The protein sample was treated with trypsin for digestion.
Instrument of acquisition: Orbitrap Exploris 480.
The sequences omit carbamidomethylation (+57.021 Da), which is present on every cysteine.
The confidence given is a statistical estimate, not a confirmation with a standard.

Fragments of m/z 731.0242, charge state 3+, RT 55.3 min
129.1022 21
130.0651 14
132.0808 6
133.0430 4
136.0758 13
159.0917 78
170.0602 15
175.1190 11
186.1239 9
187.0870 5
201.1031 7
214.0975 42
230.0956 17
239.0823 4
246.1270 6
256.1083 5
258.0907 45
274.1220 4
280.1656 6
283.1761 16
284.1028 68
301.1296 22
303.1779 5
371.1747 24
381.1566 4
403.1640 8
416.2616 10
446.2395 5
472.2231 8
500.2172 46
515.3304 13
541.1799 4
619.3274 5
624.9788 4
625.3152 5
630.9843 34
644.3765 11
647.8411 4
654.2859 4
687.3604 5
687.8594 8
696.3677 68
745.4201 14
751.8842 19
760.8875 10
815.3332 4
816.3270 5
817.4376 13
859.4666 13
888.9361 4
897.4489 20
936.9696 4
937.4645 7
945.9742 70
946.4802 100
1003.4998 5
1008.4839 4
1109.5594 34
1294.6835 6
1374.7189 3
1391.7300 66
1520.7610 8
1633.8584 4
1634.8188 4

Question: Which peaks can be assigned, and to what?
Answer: 133.04 [imm. C(cam)], 136.08 [imm. Y], 159.09 [imm. W], 175.12 [y1], 186.12 [int. GK], 230.10 [int. PC-CO], 246.13 [int. CL-CO], 258.09 [int. PC], 274.12 [int. CL], 283.18 [int. PGK], 284.10 [b2-NH3], 301.13 [b2], 303.18 [y2], 371.17 [int. PCL], 381.16 [b3-NH3], 403.16 [int. CLE], 416.26 [y3], 446.24 [int. PGKY], 500.22 [int. PCLE], 515.33 [y4], 619.33 [y10²⁺], 630.98 [y16³⁺], 644.38 [y5], 647.84 [y11²⁺], 687.36 [y12-H2O²⁺], 687.86 [y12-NH3²⁺], 696.37 [y12²⁺], 745.42 [y6], 751.88 [y13-H2O²⁺], 760.89 [y13²⁺], 817.44 [y14²⁺], 859.47 [y7], 888.94 [y15-NH3²⁺], 897.45 [y15²⁺], 936.97 [y16-H2O²⁺], 937.46 [y16-NH3²⁺], 945.97 [y16²⁺], 946.48 [y16²⁺+i], 1109.56 [y9], 1294.68 [y11], 1391.73 [y12], 1520.76 [y13], 1633.86 [y14]

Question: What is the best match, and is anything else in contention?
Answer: WNPCLEPGKYSNTEVLQR
Estimated confidence: 99%
Next best: none close